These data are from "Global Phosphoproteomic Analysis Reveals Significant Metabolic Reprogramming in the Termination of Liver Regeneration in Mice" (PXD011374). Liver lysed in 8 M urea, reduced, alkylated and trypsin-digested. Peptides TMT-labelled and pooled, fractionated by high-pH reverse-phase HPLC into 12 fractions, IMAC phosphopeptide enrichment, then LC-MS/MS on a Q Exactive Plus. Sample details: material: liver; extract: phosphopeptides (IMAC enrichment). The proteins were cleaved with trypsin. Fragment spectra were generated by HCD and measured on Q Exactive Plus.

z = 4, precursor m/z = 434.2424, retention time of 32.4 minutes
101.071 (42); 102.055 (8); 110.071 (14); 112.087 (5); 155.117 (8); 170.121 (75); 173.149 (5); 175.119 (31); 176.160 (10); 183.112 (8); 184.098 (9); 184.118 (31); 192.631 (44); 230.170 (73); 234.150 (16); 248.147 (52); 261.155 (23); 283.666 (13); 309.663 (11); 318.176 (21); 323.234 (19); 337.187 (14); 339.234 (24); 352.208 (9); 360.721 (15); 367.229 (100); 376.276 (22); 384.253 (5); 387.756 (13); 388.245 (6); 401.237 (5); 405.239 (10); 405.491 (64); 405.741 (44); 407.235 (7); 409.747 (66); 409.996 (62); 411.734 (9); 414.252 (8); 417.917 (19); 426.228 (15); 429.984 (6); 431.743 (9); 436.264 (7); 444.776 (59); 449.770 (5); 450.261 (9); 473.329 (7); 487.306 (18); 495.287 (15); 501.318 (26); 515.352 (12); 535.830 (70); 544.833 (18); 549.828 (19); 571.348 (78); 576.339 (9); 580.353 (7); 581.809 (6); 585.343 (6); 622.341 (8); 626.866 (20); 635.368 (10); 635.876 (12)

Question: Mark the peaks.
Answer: {"175.119": "y1", "323.234": "y3++", "387.756": "y4++", "444.776": "y5++", "501.318": "y6++", "367.229": "b1", "184.118": "b1++", "495.287": "b2", "248.147": "b2++", "283.666": "b3++", "515.352": "y2-NH3", "436.264": "y5-NH3++", "535.830": "y7-H3PO4++", "571.348": "y8-H3PO4++", "318.176": "b4-H3PO4++", "431.743": "b6-H3PO4++", "339.234": "a1", "409.747": "p-H3PO4++++", "429.984": "p-NH3++++", "101.071": "imm Q", "102.055": "imm E", "110.071": "imm H", "112.087": "imm R-NH3", "230.170": "intact tag", "409.996": "p-H3PO4++++ iso1"}

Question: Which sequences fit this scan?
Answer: (tmt)-HQAS(ph)INELK(tmt)R - confident, 99%

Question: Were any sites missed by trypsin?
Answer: Count: 1. Location: after K9.

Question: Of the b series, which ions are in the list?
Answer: b1, b2 and b3.